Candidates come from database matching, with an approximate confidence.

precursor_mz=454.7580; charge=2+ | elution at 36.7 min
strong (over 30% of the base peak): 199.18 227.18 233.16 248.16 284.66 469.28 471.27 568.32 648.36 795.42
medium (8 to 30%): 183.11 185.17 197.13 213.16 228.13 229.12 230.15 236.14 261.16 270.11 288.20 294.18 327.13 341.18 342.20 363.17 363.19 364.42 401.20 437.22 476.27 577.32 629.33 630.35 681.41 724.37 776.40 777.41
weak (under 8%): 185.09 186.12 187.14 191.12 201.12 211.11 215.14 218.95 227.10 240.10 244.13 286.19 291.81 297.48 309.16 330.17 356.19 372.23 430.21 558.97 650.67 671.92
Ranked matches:
* LFATLDTK: very high
Precursor mass error: -0.0 ppm
Cleavages seen: 6 of 7
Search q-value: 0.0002
Neutral mass: 907.501 Da
Order taken from the database: T7-K8
Identified fragments:
233.16,a2
648.36,y6
248.16,y2
795.42,y7
363.19,y3
261.16,b2
630.35,y6-18
577.32,y5
476.27,y4
777.41,y7-18
230.15,y2-18
401.20,internal ATLD
330.17,internal TLD

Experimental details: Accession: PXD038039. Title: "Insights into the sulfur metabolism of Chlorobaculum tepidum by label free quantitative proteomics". Sample from Chlorobaculum tepidum TLS. Recorded for this sample: material: extracellular sulfur globules; time: 20 hours post incubation. Proteolysis was carried out with trypsin. Note that fragmentation was by HCD.